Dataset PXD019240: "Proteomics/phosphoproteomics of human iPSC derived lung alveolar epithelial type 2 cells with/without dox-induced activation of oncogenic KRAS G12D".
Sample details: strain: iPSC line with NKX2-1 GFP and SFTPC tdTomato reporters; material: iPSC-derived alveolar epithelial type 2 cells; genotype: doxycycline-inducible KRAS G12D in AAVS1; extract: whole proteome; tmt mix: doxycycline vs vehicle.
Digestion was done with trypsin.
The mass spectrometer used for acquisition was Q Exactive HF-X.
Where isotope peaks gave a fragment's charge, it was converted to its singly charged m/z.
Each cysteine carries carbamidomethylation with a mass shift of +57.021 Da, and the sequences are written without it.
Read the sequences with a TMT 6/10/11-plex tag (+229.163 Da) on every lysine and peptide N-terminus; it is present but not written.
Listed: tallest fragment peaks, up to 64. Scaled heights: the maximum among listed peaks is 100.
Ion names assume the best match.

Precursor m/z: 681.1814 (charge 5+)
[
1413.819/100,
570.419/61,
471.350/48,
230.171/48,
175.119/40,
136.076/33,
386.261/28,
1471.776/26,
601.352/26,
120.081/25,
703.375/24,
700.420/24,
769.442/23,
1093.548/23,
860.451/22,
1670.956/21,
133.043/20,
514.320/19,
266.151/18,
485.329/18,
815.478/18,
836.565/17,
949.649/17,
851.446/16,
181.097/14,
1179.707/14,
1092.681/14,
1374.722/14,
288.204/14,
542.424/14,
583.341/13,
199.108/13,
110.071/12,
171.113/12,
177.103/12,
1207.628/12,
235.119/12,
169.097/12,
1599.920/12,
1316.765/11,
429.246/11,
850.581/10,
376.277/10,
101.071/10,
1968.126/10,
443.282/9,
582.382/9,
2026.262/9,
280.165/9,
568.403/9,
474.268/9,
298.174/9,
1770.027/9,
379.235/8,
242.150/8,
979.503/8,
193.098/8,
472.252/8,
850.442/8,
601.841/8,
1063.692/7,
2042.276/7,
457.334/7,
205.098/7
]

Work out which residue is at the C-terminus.
Arginine, R.

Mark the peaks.
1413.819 [y10] | 230.171 [cleaved tag] | 175.119 [y1] | 136.076 [imm Y] | 601.352 [b4] | 700.420 [b5] | 860.451 [b6] | 1670.956 [y13] | 133.043 [imm C(cam)] | 514.320 [b3] | 1179.707 [y8] | 1092.681 [y7] | 583.341 [b4-H2O] | 110.071 [imm H] | 1599.920 [y12] | 1316.765 [y9] | 101.071 [imm Q] | 1968.126 [y16] | 443.282 [b2] | 280.165 [internal PTV-H2O] | 298.174 [internal PTV] | 1770.027 [y14]

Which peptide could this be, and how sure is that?
NVASVCLQIGYPTVASVPHSIINGYKR
Assignment confidence: confident

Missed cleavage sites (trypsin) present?
1 found, after K26.